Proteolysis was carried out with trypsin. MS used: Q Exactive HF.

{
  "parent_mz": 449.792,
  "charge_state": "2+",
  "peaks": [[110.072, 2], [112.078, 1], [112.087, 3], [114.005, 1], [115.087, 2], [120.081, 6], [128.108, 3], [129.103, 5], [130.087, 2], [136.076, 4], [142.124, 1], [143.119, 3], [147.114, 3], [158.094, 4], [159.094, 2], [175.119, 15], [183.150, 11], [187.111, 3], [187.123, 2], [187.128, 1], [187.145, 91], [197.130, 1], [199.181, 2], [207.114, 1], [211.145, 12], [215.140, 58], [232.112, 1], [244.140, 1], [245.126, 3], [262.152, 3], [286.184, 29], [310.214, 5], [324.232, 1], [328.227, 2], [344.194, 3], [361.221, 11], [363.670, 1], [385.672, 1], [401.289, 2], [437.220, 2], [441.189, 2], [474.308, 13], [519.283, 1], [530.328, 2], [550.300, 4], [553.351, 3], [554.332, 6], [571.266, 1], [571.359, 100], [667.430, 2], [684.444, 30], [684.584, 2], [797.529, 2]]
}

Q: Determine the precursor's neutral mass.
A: Result 897.569 Da; calc: (m/z − 1.00728) × 2.

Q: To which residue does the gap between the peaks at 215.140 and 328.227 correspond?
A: A gap of 113.087 fits leucine or isoleucine (L/I), residue mass 113.084.

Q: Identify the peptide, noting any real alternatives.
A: TLLPLVSR (confident)

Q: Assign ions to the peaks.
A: 175.12 = y1; 262.15 = y2; 361.22 = y3; 474.31 = y4; 571.36 = y5; 286.18 = y5^2; 684.44 = y6; 797.53 = y7; 215.14 = b2; 328.23 = b3; 158.09 = y1-NH3; 244.14 = y2-H2O; 245.13 = y2-NH3; 344.19 = y3-NH3; 553.35 = y5-H2O; 554.33 = y5-NH3; 197.13 = b2-H2O; 310.21 = b3-H2O; 187.15 = a2; 183.15 = int(LP-CO); 211.15 = int(LP); 324.23 = int(LLP); 112.09 = Imm-R-NH3

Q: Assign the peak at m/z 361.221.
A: At m/z 361.221: y3, corresponding to the last 3 residues (VSR), charge 1+.